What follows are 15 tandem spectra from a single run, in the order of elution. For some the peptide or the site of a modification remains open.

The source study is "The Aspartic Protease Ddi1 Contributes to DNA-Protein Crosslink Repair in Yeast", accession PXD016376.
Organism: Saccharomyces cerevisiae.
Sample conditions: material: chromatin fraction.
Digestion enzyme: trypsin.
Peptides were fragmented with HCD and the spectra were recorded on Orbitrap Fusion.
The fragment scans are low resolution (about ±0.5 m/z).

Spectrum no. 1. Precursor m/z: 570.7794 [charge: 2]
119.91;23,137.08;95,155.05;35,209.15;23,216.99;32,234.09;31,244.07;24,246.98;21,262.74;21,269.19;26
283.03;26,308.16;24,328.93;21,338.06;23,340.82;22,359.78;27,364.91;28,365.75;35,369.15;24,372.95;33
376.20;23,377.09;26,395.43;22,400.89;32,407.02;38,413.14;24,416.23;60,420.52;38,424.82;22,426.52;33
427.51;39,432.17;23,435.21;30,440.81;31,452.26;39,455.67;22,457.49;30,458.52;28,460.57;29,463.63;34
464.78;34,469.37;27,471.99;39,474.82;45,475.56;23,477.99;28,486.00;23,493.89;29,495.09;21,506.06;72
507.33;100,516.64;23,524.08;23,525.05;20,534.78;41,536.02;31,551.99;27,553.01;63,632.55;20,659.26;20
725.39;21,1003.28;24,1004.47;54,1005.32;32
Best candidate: K[+8.0142]SEENEFNK[+8.0142] - 50%
Observed mass: 1139.544 Da
Ion assignments: 119.91 is immonium F | 137.08 is y1-H2O | 155.05 is y1 | 269.19 is y2 | 416.23 is y3 | 493.89 is b8++ or y8-H2O++ | 659.26 is y5 | 725.39 is b6 | 1004.47 is y8 | 1005.32 is y8 isotope

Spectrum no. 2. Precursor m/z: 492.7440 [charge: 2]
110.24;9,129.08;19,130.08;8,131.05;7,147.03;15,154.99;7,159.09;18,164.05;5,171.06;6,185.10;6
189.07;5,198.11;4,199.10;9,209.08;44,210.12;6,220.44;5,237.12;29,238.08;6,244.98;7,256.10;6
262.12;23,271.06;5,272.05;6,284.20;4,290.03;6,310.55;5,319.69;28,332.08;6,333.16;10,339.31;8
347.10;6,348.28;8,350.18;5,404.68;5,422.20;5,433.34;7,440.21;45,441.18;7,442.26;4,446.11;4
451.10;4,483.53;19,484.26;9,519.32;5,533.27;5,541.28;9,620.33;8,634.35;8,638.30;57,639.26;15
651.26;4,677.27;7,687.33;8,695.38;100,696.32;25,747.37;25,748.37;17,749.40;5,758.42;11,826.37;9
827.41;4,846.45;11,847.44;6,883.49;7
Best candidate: TGMGPTPTGR[+10.0083] - 99%
Formula: C33[13C]6H67N9[15N]4O14S
Monoisotopic mass: 983.4734 Da
Precursor mass error: +0.1 ppm
Organism: Saccharomyces cerevisiae
Observed mass: 983.473 Da
Ion assignments: 159.09 is b2 | 185.10 is y1 | 262.12 is a3 | 272.05 is b3-H2O | 290.03 is b3 | 319.69 is y6++ | 347.10 is b4 | 348.28 is y7++ | 422.20 is y4-H2O | 440.21 is y4 | 441.18 is y4 isotope | 483.53 is parent-H2O++ | 541.28 is y5 | 620.33 is y6-H2O | 638.30 is y6 | 639.26 is y6 isotope | 677.27 is y7-H2O | 695.38 is y7 | 696.32 is y7 isotope | 826.37 is y8 | 827.41 is y8 isotope | 883.49 is y9

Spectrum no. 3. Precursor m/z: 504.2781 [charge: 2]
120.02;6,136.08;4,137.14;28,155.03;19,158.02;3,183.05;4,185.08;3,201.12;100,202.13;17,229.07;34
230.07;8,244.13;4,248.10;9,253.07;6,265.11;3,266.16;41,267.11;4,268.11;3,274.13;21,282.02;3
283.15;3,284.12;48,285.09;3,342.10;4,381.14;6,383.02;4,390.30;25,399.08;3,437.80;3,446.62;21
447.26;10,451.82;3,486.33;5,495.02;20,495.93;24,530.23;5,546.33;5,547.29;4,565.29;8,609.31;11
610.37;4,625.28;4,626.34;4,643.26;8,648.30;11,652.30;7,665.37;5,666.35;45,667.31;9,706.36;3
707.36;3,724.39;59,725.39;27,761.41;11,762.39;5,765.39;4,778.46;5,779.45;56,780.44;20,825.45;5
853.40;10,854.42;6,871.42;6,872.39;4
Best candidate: DLLTR[+10.0083]DEK[+8.0142] - 99%
Formula: C29[13C]12H72N6[15N]6O16
Monoisotopic mass: 1006.5414 Da
Precursor mass error: +0.3 ppm
Observed mass: 1006.542 Da
Ion assignments: 137.14 is y1-H2O | 155.03 is y1 | 201.12 is a2 | 229.07 is b2 | 266.16 is y2-H2O | 274.13 is y4-H2O++ | 284.12 is y2 | 342.10 is b3 | 390.30 is y6++ | 399.08 is y3 | 446.62 is y7++ | 495.02 is parent-H2O++ | 565.29 is y4 | 609.31 is b5 | 610.37 is b5 isotope | 648.30 is y5-H2O | 666.35 is y5 | 667.31 is y5 isotope | 706.36 is b6-H2O | 707.36 is b6-NH3 | 724.39 is b6 | 725.39 is b6 isotope | 761.41 is y6-H2O | 779.45 is y6 | 780.44 is y6 isotope | 853.40 is b7 | 854.42 is b7 isotope

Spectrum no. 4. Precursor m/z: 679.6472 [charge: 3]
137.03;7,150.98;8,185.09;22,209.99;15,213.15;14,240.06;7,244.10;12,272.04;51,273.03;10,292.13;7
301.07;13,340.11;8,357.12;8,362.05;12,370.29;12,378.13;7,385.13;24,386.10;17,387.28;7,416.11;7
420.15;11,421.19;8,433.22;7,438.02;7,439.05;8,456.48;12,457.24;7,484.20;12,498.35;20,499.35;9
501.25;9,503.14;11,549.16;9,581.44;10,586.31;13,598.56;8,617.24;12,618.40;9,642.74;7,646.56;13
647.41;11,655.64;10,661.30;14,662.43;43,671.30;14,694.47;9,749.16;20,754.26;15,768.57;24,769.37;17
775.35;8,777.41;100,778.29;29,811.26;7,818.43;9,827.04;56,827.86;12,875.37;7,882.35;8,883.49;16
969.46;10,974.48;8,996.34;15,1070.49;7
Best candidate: GDVLVGGENAENQHNSSSGR[+10.0083] - 99%
Formula: C73[13C]6H127N25[15N]4O34
Monoisotopic mass: 2035.9183 Da
Precursor mass error: +0.7 ppm
Organism: Saccharomyces cerevisiae
Observed mass: 2035.920 Da
Ion assignments: 185.09 is y1 | 244.10 is a3 | 272.04 is b3 | 357.12 is a4 | 378.13 is y7++ | 385.13 is b4 | 416.11 is y4 | 484.20 is b5 | 503.14 is y5 | 598.56 is y11++ | 617.24 is y6 | 642.74 is b13++ | 655.64 is y12++ | 754.26 is y7 | 777.41 is y15++ | 811.26 is b16++ | 827.04 is y16++ | 882.35 is y8 | 883.49 is y17++ | 996.34 is y9

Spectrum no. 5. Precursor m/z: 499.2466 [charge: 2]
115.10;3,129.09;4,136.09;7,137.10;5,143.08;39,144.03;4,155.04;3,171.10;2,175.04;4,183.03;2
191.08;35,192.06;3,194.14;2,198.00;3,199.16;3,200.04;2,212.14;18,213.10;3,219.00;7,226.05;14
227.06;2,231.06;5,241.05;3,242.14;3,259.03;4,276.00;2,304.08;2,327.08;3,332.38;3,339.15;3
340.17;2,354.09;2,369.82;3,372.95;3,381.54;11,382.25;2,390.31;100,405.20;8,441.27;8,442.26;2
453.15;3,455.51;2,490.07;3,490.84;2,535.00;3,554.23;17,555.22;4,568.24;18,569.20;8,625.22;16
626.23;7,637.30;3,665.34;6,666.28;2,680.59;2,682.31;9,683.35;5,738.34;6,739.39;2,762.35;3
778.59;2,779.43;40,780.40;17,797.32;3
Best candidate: SMPQLNDGK[+8.0142] - 99%
Formula: C34[13C]6H68N10[15N]2O15S
Monoisotopic mass: 996.4790 Da
Precursor mass error: -0.3 ppm
Organism: Saccharomyces cerevisiae
Observed mass: 996.479 Da
Ion assignments: 155.04 is y1 | 191.08 is a2 | 194.14 is y2-H2O | 212.14 is y2 | 219.00 is b2 | 327.08 is y3 | 390.31 is y7++ | 441.27 is y4 | 442.26 is y4 isotope | 554.23 is y5 | 555.22 is y5 isotope | 665.34 is y6-NH3 | 666.28 is y6-NH3 isotope | 682.31 is y6 | 683.35 is y6 isotope | 762.35 is y7-NH3 | 779.43 is y7 | 780.40 is y7 isotope

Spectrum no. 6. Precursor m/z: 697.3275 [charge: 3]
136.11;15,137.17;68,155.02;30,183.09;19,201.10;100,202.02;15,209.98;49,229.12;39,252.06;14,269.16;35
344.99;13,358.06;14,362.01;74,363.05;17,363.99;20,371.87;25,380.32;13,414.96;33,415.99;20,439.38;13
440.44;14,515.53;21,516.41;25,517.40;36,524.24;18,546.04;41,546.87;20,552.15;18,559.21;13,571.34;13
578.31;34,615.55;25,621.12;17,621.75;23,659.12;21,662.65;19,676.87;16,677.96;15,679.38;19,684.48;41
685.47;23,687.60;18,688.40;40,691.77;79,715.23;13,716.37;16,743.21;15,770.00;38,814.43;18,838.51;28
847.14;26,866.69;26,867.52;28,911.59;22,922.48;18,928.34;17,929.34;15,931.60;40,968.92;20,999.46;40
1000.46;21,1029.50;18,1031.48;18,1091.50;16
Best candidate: DLEGHYVNAPDK[+8.0142]TEDENK[+8.0142] - 99%
Formula: C75[13C]12H132N20[15N]4O35
Monoisotopic mass: 2088.9571 Da
Precursor mass error: +1.7 ppm
Organism: Saccharomyces cerevisiae
Observed mass: 2088.961 Da
Ion assignments: 136.11 is immonium Y | 137.17 is y1-H2O | 155.02 is y1 | 201.10 is a2 | 229.12 is b2 | 269.16 is y2 | 358.06 is b3 or b6++ | 440.44 is y7++ | 524.24 is a5 | 546.04 is y9++ | 552.15 is b5 | 578.31 is y15+++ | 688.40 is y12++ | 715.23 is b6 | 743.21 is y6 | 770.00 is y13++ | 814.43 is b7 | 847.14 is b15++ | 911.59 is b16++ | 928.34 is b8 | 931.60 is y16++ | 968.92 is b17++ | 999.46 is b9 | 1000.46 is b9 isotope | 1091.50 is y9

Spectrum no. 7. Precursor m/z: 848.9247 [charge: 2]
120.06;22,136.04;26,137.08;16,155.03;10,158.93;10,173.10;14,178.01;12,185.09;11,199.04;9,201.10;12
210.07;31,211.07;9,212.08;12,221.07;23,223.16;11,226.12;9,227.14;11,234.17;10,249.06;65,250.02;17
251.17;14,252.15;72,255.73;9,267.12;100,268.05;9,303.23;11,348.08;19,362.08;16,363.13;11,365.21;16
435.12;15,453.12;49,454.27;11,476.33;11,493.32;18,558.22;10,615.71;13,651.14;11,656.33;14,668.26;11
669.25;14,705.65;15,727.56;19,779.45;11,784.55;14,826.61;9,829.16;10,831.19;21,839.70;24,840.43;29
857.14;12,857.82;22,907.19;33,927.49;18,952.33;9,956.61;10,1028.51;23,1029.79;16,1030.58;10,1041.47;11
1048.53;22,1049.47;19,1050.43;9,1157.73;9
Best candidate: EHWSETTVAYQLPK[+8.0142] - 99%
Formula: C71[13C]6H113N17[15N]2O24
Monoisotopic mass: 1695.8348 Da
Precursor mass error: +0.0 ppm
Organism: Saccharomyces cerevisiae
Observed mass: 1695.835 Da
Ion assignments: 136.04 is immonium Y | 155.03 is y1 | 158.93 is immonium W | 234.17 is y2-H2O | 249.06 is b2-H2O | 252.15 is y2 | 267.12 is b2 | 365.21 is y3 | 435.12 is b3-H2O | 453.12 is b3 | 454.27 is b3 isotope | 493.32 is y4 | 651.14 is b5-H2O | 656.33 is y5 | 669.25 is b5 | 784.55 is y13++ | 927.49 is y8 | 952.33 is b8-H2O | 1028.51 is y9 | 1041.47 is b9 | 1157.73 is y10

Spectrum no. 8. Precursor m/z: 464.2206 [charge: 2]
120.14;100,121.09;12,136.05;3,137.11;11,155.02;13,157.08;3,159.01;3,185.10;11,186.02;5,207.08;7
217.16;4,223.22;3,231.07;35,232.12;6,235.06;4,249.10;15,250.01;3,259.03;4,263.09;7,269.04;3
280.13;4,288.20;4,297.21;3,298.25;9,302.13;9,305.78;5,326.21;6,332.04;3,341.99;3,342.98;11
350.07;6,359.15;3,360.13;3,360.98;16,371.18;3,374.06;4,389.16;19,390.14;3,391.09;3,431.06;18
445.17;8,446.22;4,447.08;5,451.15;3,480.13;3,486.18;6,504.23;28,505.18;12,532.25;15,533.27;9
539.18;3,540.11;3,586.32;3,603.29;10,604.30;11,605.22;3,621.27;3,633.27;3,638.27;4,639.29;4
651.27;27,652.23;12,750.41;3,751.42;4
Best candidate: EFFDSFK[+8.0142] - 99%
Formula: C39[13C]6H58N6[15N]2O13
Monoisotopic mass: 926.4265 Da
Precursor mass error: +0.1 ppm
Organism: Saccharomyces cerevisiae
Observed mass: 926.427 Da
Ion assignments: 120.14 is immonium F | 137.11 is y1-H2O | 155.02 is y1 | 249.10 is a2 | 259.03 is b2-H2O | 302.13 is y2 | 371.18 is y3-H2O | 389.16 is y3 | 390.14 is y3 isotope | 486.18 is y4-H2O | 504.23 is y4 | 505.18 is y4 isotope | 539.18 is b4 | 633.27 is y5-H2O | 651.27 is y5 | 652.23 is y5 isotope

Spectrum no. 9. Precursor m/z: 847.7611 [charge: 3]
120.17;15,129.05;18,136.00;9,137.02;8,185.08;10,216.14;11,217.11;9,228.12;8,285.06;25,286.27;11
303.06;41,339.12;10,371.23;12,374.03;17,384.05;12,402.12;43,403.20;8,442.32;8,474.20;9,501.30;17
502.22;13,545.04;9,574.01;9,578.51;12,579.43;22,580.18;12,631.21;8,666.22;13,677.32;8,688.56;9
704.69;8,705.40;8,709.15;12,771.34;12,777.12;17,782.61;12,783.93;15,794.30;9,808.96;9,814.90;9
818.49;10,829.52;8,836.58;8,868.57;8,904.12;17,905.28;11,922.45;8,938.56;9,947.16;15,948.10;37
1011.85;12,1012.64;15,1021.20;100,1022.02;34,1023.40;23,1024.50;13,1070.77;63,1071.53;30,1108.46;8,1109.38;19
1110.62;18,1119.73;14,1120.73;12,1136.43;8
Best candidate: SSQVVFSATELQQLTQQSHATDK[+8.0142] - 99%
Formula: C101[13C]6H173N29[15N]2O40
Monoisotopic mass: 2540.2598 Da
Precursor mass error: +0.7 ppm
Organism: Saccharomyces cerevisiae
Observed mass: 2540.261 Da
Ion assignments: 285.06 is b3-H2O | 303.06 is b3 | 371.23 is y3 | 402.12 is b4 | 403.20 is b4 isotope | 442.32 is y4 | 501.30 is b5 | 631.21 is b6-NH3 | 666.22 is y6 | 794.30 is y7 | 808.96 is y14-H2O++ | 868.57 is y15++ | 904.12 is y16++ | 922.45 is y8 | 938.56 is b17++ or y17-H2O++ | 1021.20 is y18++ | 1023.40 is y9 | 1024.50 is y9 isotope | 1070.77 is y19++ | 1136.43 is y10 or b21++

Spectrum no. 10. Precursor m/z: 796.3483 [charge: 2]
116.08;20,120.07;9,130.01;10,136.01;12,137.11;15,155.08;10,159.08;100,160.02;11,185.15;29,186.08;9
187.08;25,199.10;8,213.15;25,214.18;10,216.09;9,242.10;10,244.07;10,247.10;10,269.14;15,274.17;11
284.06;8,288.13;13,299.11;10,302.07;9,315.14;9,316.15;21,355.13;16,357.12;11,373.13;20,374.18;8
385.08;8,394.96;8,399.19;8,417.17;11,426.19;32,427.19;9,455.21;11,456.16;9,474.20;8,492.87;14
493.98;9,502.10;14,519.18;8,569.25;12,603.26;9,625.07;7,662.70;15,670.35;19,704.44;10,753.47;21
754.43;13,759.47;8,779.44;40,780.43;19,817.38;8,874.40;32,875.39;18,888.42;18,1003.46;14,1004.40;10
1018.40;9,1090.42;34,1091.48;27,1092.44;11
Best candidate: ADWESEGFTNWNK[+8.0142] - 99%
Formula: C65[13C]6H94N16[15N]2O24
Monoisotopic mass: 1590.6830 Da
Precursor mass error: -0.6 ppm
Organism: Saccharomyces cerevisiae
Observed mass: 1590.682 Da
Ion assignments: 120.07 is immonium F | 137.11 is y1-H2O | 155.08 is y1 | 187.08 is b2 | 269.14 is y2 | 355.13 is b3-H2O | 373.13 is b3 | 455.21 is y3 | 474.20 is a4 | 502.10 is b4 | 569.25 is y4 | 670.35 is y5 | 817.38 is y6 | 874.40 is y7 | 875.39 is y7 isotope | 1003.46 is y8 | 1004.40 is y8 isotope | 1090.42 is y9 | 1091.48 is y9 isotope

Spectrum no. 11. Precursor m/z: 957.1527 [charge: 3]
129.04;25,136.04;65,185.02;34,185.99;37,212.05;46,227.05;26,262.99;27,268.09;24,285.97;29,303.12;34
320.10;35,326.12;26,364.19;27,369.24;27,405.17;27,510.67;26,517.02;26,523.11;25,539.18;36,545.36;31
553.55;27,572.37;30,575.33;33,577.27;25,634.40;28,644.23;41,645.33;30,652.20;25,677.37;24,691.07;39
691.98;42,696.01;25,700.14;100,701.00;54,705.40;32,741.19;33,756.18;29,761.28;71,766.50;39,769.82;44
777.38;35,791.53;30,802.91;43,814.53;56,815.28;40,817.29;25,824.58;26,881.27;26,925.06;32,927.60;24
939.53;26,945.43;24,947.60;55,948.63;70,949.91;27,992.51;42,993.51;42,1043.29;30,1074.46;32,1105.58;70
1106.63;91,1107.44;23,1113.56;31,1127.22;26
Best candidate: NVNEATHILIYTTPNN[+0.9840]GSDGIVEIQR - 50% / NVNEATHILIYTTPN[+0.9840]NGSDGIVEIQR - 10% / NVNEATHILIYTTPNNGSDGIVEIQR picked at isotope +1 - 10%
Observed mass: 2868.436 Da
Ion assignments (best match): 136.04 is immonium Y | 185.99 is a2 | 303.12 is y2 | 545.36 is y4 | 553.55 is b10++ | 644.23 is y5 | 700.14 is y13++ | 766.50 is b7 | 814.53 is y7 | 927.60 is b17++ | 939.53 is y17++ | 992.51 is b9 | 1105.58 is b10 | 1113.56 is b21++

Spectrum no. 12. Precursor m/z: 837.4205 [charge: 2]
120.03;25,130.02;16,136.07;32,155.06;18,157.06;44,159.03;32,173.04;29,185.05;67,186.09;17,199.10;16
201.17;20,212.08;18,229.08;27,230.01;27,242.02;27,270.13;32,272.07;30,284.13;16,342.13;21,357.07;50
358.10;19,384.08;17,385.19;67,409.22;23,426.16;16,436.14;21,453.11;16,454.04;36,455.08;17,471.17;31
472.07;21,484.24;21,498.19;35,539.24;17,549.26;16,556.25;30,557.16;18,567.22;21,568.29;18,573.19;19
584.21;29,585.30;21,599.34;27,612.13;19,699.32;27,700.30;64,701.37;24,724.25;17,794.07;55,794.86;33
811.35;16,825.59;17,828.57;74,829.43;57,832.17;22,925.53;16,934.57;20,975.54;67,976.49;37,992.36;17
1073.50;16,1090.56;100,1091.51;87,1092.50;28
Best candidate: SPGDNIDFQTTILSR[+10.0083] - 99%
Formula: C65[13C]6H114N16[15N]4O26
Monoisotopic mass: 1672.8296 Da
Precursor mass error: -1.9 ppm
Organism: Saccharomyces cerevisiae
Observed mass: 1672.826 Da
Ion assignments: 120.03 is immonium F | 157.06 is a2 | 185.05 is y1 or b2 | 242.02 is b3 | 272.07 is y2 | 357.07 is b4 | 385.19 is y3 | 453.11 is b5-H2O | 454.04 is b5-NH3 | 471.17 is b5 | 498.19 is y4 | 556.25 is a6 | 567.22 is b6-NH3 | 584.21 is b6 | 599.34 is y5 | 699.32 is b7 | 700.30 is y6 | 701.37 is y6 isotope | 794.07 is y14++ | 975.54 is y8 | 976.49 is y8 isotope | 1073.50 is y9-NH3 | 1090.56 is y9 | 1091.51 is y9 isotope

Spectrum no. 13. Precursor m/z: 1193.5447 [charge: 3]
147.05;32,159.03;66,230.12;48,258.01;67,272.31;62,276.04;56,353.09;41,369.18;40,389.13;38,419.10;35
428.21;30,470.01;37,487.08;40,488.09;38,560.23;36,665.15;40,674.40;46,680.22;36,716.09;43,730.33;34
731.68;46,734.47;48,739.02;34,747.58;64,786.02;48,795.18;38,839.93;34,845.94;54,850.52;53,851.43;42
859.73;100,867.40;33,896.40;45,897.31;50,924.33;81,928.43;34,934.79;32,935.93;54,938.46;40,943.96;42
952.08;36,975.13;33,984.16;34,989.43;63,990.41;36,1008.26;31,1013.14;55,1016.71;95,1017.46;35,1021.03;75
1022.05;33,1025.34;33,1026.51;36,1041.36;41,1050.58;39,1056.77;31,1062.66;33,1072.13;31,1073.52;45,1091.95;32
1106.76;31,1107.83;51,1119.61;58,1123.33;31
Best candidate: RPDTYIGSVETQEQLQWIYDEETDC[+57.0215]MIEK picked at isotope +2 - 98%
Formula: C154H234N38O56S2
Monoisotopic mass: 3575.6072 Da
Organism: Saccharomyces cerevisiae
Observed mass: 3577.612 Da (M+2 peak)
Ion assignments: 147.05 is y1 | 159.03 is immonium W | 276.04 is y2 | 369.18 is b3 | 389.13 is y3 | 674.40 is b12++ | 680.22 is y5 | 739.02 is b13++ | 795.18 is y6 | 859.73 is b15++ | 896.40 is y7 | 989.43 is b9 | 990.41 is b9 isotope | 1016.71 is b17++ | 1025.34 is y8

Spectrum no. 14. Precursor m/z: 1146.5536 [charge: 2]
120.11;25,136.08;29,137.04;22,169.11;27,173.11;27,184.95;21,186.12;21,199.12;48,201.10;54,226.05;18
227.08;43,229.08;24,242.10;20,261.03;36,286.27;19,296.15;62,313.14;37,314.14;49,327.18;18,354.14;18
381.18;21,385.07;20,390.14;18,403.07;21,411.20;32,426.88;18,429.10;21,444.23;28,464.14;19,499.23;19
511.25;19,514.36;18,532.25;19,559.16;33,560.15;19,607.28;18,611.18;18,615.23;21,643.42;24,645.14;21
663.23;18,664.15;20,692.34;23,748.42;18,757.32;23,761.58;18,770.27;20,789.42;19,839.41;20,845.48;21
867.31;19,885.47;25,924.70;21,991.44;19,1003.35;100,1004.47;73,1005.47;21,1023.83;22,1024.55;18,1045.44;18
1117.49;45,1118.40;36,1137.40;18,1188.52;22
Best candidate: IISISDFNTLANPSMEDMASK[+8.0142] - 99%
Formula: C91[13C]6H158N22[15N]2O35S2
Monoisotopic mass: 2291.0905 Da
Precursor mass error: +0.9 ppm
Organism: Saccharomyces cerevisiae
Observed mass: 2291.093 Da
Ion assignments: 120.11 is immonium F | 199.12 is a2 | 227.08 is b2 | 242.10 is y2 | 286.27 is a3 | 296.15 is b3-H2O | 313.14 is y3 | 314.14 is b3 | 444.23 is y4 | 514.36 is b5 | 559.16 is y5 | 748.42 is a7 | 991.44 is b9 | 1003.35 is y9 | 1004.47 is y9 isotope | 1117.49 is y10 | 1118.40 is y10 isotope | 1137.40 is parent-H2O++ | 1188.52 is y11

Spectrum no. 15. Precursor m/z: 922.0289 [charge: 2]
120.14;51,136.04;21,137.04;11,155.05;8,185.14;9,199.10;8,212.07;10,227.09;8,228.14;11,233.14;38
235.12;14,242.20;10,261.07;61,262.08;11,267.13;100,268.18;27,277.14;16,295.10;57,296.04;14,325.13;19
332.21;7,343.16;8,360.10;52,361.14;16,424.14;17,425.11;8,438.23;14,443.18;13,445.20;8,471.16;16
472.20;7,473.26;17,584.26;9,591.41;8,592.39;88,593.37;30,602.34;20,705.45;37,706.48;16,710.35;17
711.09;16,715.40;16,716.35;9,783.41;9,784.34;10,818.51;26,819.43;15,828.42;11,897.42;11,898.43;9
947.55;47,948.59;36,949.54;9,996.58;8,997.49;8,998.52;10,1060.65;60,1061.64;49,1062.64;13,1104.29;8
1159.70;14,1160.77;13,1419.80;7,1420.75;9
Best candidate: FFEPYVIEILPNILK[+8.0142] - 99%
Formula: C86[13C]6H139N15[15N]2O22
Monoisotopic mass: 1842.0423 Da
Precursor mass error: +0.5 ppm
Organism: Saccharomyces cerevisiae
Observed mass: 1842.043 Da
Ion assignments: 136.04 is immonium Y | 155.05 is y1 | 267.13 is a2 | 268.18 is y2 | 277.14 is b2-H2O | 295.10 is b2 | 424.14 is b3 | 592.39 is y5 | 593.37 is y5 isotope | 705.45 is y6 | 706.48 is y6 isotope | 710.35 is y12++ | 783.41 is b6 | 818.51 is y7 | 819.43 is y7 isotope | 947.55 is y8 | 948.59 is y8 isotope | 997.49 is a8 | 1060.65 is y9 | 1061.64 is y9 isotope | 1159.70 is y10 | 1419.80 is y12